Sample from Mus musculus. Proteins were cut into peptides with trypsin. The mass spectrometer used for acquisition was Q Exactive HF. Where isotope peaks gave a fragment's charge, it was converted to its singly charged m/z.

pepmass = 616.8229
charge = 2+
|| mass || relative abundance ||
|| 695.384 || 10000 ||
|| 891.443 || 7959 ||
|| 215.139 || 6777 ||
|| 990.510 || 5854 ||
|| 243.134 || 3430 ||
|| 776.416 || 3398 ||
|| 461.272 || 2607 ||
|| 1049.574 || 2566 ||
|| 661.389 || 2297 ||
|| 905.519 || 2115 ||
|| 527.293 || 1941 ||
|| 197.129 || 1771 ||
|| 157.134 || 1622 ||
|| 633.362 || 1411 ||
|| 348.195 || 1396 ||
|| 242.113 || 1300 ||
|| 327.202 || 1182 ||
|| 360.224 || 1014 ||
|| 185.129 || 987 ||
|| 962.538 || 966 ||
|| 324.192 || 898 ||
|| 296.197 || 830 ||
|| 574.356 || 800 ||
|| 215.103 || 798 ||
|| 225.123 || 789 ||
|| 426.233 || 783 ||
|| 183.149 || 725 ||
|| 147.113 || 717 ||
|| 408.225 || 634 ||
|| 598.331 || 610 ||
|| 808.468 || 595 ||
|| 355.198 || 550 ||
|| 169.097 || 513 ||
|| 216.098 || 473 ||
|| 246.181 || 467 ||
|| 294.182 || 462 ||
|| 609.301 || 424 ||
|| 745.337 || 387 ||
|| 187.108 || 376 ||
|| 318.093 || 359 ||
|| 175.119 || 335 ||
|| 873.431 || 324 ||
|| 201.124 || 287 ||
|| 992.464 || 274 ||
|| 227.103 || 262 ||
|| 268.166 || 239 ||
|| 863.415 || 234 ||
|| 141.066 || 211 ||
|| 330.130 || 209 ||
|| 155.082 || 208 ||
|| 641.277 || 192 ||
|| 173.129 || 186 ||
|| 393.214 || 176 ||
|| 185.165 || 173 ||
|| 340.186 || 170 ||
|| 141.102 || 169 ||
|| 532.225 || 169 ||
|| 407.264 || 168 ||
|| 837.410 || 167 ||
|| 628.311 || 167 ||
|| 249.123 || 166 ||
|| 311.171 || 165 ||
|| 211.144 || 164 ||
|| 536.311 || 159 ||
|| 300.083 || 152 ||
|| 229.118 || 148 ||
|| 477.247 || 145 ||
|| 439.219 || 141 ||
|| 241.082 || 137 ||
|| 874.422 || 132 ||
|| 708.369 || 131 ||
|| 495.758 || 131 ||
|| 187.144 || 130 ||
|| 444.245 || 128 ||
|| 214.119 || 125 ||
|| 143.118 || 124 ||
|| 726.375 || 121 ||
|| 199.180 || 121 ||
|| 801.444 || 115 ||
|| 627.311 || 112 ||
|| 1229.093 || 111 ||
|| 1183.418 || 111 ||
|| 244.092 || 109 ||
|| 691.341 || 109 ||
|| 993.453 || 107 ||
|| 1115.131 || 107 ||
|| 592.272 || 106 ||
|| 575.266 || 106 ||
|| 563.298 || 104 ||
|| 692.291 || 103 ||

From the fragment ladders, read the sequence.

The 2+ precursor at m/z 616.8229 corresponds to a neutral mass of 1231.631 Da.

Series: y; read from: C-terminus; start: water plus a proton (19.018):
y1 147.113: +128.095 = K
y2 246.181: +99.068 = V
y3 360.224: +114.043 = N
y4 461.272: +101.048 = T
y5 574.356: +113.084 = L/I
y6 661.389: +87.033 = S
y7 776.416: +115.027 = D
y8 891.443: +115.027 = D
y9 990.510: +99.067 = V
How far from the last y ion to MH+? 242.13 = perhaps E + L/I, or K + N (order unknown)

Partial sequence: [242.13 Da]VDDSLTNVK. L is written for L/I.

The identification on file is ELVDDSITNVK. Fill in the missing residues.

Gap 242.13 -> EL (242.127)
Calculated mass 1231.630 Da; observed 1231.631 Da.

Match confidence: near certain
Annotated peaks:
147.113 y1
173.129 SI-CO internal
187.108 VD-CO internal
201.124 SI internal
214.119 NV internal
215.103 VD internal
215.139 a2
216.098 TN internal
225.123 b2-H2O
243.134 b2
246.181 y2
300.083 DDS-H2O internal
318.093 DDS internal
324.192 b3-H2O
330.130 VDD internal
360.224 y3
439.219 b4-H2O
444.245 y4-NH3
461.272 y4
495.758 y9^2
574.356 y5
641.277 b6-H2O
661.389 y6
776.416 y7
874.422 y8-NH3
891.443 y8
990.510 y9